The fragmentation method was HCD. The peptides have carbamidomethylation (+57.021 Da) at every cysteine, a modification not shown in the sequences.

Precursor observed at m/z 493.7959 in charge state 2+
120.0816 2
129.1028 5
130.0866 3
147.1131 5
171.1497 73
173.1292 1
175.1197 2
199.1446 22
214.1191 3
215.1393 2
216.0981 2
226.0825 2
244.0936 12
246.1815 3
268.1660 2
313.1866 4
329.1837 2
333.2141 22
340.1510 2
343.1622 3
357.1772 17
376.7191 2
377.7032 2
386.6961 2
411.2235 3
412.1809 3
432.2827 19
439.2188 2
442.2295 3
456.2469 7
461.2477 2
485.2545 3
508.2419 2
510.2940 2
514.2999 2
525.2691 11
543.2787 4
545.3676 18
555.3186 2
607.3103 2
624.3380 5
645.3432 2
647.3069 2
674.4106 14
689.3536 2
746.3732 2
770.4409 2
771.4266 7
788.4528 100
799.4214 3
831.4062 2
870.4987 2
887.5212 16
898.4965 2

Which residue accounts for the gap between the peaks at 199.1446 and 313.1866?
The residue mass of asparagine (N) is 114.0429, which matches the gap of 114.0420.

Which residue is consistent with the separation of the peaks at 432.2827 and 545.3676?
A residue mass of 113.0841, that of leucine or isoleucine (L/I), matches the observed gap of 113.0849.

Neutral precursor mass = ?
It comes to 985.577 Da, via (m/z − 1.00728) × 2.

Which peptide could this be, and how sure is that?
VVNEIVSVK
Reliability: secure
Runners-up: n/a

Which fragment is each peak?
147.11 [y1]; 246.18 [y2]; 333.21 [y3]; 432.28 [y4]; 545.37 [y5]; 674.41 [y6]; 788.45 [y7]; 887.52 [y8]; 199.14 [b2]; 313.19 [b3]; 442.23 [b4]; 555.32 [b5]; 129.10 [y1-H2O]; 130.09 [y1-NH3]; 770.44 [y7-H2O]; 771.43 [y7-NH3]; 870.50 [y8-NH3]; 171.15 [a2]; 214.12 [int. VN]; 216.10 [int. NE-CO]; 226.08 [int. NE-H2O]; 244.09 [int. NE]; 343.16 [int. VNE]; 357.18 [int. NEI]; 456.25 [int. VNEI]

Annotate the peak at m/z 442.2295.
The peak at m/z 442.2295 is b4: the first 4 residues (VVNE), charge 1+.